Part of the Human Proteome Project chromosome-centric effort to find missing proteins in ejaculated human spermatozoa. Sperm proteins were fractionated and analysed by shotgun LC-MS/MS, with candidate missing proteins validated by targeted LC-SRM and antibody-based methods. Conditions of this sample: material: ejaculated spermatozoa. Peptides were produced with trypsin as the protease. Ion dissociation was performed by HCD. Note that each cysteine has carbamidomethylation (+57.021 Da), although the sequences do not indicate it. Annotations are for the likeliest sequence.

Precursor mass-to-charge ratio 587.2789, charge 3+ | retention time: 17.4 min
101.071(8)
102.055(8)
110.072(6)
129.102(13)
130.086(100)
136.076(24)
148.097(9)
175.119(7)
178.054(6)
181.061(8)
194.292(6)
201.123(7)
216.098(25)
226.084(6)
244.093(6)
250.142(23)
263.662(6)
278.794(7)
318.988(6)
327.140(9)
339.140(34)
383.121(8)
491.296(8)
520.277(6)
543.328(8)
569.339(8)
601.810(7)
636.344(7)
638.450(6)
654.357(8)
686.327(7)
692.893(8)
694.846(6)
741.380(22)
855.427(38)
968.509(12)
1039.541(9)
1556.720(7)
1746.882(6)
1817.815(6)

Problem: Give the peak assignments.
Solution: 491.296 y4, 654.357 y5, 741.380 y6, 855.427 y7, 968.509 y8, 1039.541 y9, 520.277 y9 2+, 601.810 y10 2+, 694.846 y12 2+, 244.093 b2, 129.102 y1-H2O, 130.086 y1-NH3, 636.344 y5-H2O, 686.327 y12-NH3 2+, 226.084 b2-H2O, 216.098 a2, 101.071 Imm-Q, 102.055 Imm-E, 136.076 Imm-Y

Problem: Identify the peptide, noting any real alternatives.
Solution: NEQDAYAINSYTRSK, very strong, 99%